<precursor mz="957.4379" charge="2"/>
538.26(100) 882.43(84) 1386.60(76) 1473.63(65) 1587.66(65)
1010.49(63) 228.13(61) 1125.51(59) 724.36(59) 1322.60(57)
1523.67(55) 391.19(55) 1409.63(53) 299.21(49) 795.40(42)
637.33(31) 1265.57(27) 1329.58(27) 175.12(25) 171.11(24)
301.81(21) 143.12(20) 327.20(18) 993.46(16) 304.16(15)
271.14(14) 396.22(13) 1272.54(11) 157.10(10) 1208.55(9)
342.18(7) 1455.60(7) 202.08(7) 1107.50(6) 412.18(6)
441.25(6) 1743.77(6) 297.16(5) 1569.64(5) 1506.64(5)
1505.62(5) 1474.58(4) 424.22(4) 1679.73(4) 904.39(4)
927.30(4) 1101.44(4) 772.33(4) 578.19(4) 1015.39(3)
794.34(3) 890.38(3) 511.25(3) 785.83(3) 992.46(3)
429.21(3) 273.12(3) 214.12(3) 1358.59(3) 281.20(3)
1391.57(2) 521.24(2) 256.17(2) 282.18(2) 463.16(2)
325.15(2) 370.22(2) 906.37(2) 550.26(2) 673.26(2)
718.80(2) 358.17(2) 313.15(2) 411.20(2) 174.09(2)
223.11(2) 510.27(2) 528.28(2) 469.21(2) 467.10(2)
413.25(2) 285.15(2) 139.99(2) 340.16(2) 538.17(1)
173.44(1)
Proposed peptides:
1. AVGVNSGGM(ox)DQSASVFSER, almost certain, 99%
PTMs: oxidation on M9; Elemental formula: C77H124N24O31S; Theoretical neutral mass: 1912.8585 Da; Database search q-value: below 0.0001; Protein's organism: Sordaria macrospora
Fragment ions: y4 (538.26), y8 (882.43), y13 (1386.60), y14 (1473.63), y15 (1587.66), y9 (1010.49), b3 (228.13), y10 (1125.51), y6 (724.36), y13-CH4SO (1322.60), b16 (1523.67), y3 (391.19), y14-CH4SO (1409.63), a4 (299.21), y7 (795.40), y5 (637.33), y12-CH4SO (1265.57), y12 (1329.58), y1 (175.12), b2 (171.11), a2 (143.12), b4 (327.20), y9-NH3 (993.46), y2 (304.16), int. GVN (271.14), y11 (1272.54), int. VG (157.10), y11-CH4SO (1208.55), y14-H2O (1455.60), int. NS (202.08), y10-H2O (1107.50), b5 (441.25), y17 (1743.77), y15-H2O (1569.64), b16-NH3 (1506.64), b5-NH3 (424.22), b10 (904.39), b9-NH3 (772.33), y15^2 (794.34), b6-NH3 (511.25), y15-NH3^2 (785.83), int. VN (214.12), b15-H2O (1358.59), int. VGV (256.17), int. GVNS (358.17), int. NS-CO (174.09), b6-H2O (510.27), b6 (528.28), a5 (413.25)

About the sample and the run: Species sampled: Sordaria macrospora. Conditions of this sample: strain: R19027 (wild type); genotype: wild type; genome: PRJNA391581; material: mycelium; time: 7 days; medium: BMM liquid medium; method: trypsin digestion, pH 8. For digestion, trypsin was used.